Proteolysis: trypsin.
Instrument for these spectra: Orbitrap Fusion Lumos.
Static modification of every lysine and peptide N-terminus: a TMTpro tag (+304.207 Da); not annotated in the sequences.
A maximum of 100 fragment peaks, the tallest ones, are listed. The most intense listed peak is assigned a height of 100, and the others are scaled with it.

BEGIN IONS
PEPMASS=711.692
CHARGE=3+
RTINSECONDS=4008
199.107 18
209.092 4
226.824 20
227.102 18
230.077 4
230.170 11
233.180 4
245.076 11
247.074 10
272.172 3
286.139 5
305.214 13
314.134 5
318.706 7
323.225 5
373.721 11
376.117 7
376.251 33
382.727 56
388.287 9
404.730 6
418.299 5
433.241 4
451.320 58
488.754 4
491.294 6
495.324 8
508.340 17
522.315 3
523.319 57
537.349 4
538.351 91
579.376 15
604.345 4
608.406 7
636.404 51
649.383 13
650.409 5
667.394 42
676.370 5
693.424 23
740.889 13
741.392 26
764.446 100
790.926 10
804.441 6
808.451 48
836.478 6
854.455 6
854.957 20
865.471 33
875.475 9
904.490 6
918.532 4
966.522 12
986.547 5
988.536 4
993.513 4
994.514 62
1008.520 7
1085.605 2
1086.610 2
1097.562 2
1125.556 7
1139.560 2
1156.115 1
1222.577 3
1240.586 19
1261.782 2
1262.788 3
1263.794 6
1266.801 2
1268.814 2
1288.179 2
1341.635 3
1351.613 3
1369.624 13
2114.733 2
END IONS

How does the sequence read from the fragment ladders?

The neutral mass is 2132.054 Da for the 3+ precursor at m/z 711.692.

The y series is read from the C-terminus and starts from water plus a proton (19.018):
y1 451.320: +432.302 = K(+304.21)
y2 538.351: +87.031 = S
y3 667.394: +129.043 = E
y4 764.446: +97.052 = P
y6 1008.520: +244.074 = a gap that may be D + E, or M(+15.99) + P (this step gives no order)
y7 1139.560: +131.040 = M
Beyond the last y ion, up to the whole peptide (MH+): 993.50 = a gap, not read here

The b series goes from the N-terminus, and its starting value is a proton (1.007):
b1 376.251: +375.244 = A with the terminal +304.21
b2 523.319: +147.068 = F
b3 636.404: +113.085 = L/I
b4 693.424: +57.020 = G
b5 808.451: +115.027 = D
b6 865.471: +57.020 = G
b7 994.514: +129.043 = E
b8 1125.556: +131.042 = M
b9 1240.586: +115.030 = D
b10 1369.624: +129.038 = E

Assigned peptide AFLGDGEMDEPESK, theoretical mass 2132.059 Da. The masses do not tell L from I, so that choice is not read from the ladders.

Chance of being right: 99%
Assigned peaks: 451.32 = y1, 538.35 = y2, 667.39 = y3, 764.45 = y4, 382.73 = y4 2+, 1008.52 = y6, 1139.56 = y7, 376.25 = b1, 523.32 = b2, 636.40 = b3, 693.42 = b4, 808.45 = b5, 865.47 = b6, 994.51 = b7, 1125.56 = b8, 1240.59 = b9, 1369.62 = b10, 649.38 = y3-H2O, 373.72 = y4-H2O 2+, 875.48 = y5-H2O, 1222.58 = b9-H2O, 1351.61 = b10-H2O, 495.32 = a2, 608.41 = a3, 966.52 = a7, 1097.56 = a8, 1341.64 = a10, 199.11 = int EP-CO, 209.09 = int EP-H2O, 227.10 = int EP, 230.08 = int GDG, 245.08 = int DE, 247.07 = int MD, 286.14 = int LGD, 314.13 = int PES, 376.12 = int EMD, 305.21 = intact tag